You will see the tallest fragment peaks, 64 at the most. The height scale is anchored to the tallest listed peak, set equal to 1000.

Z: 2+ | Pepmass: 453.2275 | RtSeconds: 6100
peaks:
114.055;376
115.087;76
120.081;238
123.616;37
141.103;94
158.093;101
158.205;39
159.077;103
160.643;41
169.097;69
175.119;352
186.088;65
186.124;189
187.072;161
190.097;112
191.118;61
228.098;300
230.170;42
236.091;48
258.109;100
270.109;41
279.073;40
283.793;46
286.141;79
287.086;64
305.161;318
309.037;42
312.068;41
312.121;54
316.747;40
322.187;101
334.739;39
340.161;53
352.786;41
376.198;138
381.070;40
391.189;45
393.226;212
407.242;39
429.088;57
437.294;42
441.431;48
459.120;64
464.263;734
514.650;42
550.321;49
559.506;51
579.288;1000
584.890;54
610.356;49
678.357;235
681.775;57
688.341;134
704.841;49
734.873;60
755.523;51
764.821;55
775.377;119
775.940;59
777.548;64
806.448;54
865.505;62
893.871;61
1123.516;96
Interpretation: [+42.0106]-ANVDAAFR
How sure: 0.99
Also possible: none
Modified residues: acetylation on the N-terminus; Formula: C39H60N12O13; Precursor error: +0.2 ppm; Bonds covered: 7 of 7; Source protein: Advillin (MGAL_10B091153, A0A8B6C2D1); Protein positions: 2-9; Taxon: Mytilus galloprovincialis; Precursor neutral mass: 904.440 Da
Marked peaks: 114.055 [b1], 120.081 [imm(F)], 158.093 [y1-NH3], 159.077 [internal-DA-CO], 175.119 [y1], 187.072 [internal-DA], 228.098 [b2], 258.109 [internal-DAA], 286.141 [internal-VDA], 305.161 [y2-NH3], 322.187 [y2], 376.198 [y3-NH3], 393.226 [y3], 464.263 [y4], 579.288 [y5], 678.357 [y6], 775.377 [y7-NH3]

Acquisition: Sample source (organism): Mytilus galloprovincialis. Sample details: run type: fraction series; material: gills; mixed conditions: control, solvent control (acetone) and TDCPP 10 µg/L at 7 and 28 days; extract: high pH reversed-phase peptide fraction; fraction: fraction 1. Proteins were subjected to digestion with trypsin. Mass spectrometer: LTQ Orbitrap Elite.